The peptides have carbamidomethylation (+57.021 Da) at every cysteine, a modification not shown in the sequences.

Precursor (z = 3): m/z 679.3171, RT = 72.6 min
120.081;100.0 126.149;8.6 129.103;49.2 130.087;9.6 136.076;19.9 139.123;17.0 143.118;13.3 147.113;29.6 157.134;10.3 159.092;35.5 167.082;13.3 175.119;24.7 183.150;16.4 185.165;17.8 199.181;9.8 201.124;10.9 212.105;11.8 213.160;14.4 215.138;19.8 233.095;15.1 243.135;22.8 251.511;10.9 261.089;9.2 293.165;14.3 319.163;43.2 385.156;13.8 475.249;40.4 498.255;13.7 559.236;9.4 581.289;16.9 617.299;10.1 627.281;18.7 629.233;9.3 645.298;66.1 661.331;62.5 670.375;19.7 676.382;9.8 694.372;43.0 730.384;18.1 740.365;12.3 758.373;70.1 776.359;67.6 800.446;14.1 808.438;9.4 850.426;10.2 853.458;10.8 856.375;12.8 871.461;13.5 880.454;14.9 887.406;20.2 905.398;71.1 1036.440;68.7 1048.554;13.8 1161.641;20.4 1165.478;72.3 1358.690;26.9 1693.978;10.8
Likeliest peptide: M[Oxidation]GPTELLIEMEDWK[Formyl]GDK - leaning / MGP[Oxidation]TELLIEMEDWK[Formyl]GDK - doubtful
Organism: Homo sapiens; Measured neutral mass: 2034.929 Da
Peak identities (first sequence):
mz,ion
1165.48,y9
905.40,y7
758.37,b7
1036.44,y8
776.36,y6
645.30,b6
661.33,y5
129.10,y1-H2O
319.16,y3
694.37,b7-CH4SO
475.25,y4
159.09,immonium W
147.11,y1
243.14,EL internal
215.14,EL-CO internal
627.28,b6-H2O
730.38,a7
581.29,b6-CH4SO
233.10,EM-CO internal
385.16,b4-H2O
871.46,b8
740.37,b7-H2O
853.46,b8-H2O
617.30,a6
130.09,y1-NH3
261.09,EM internal

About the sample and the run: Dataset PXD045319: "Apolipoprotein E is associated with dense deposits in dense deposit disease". Origin (species): Homo sapiens. The sample: material: laser-microdissected glomeruli (FFPE kidney biopsy). Digestion enzyme: trypsin.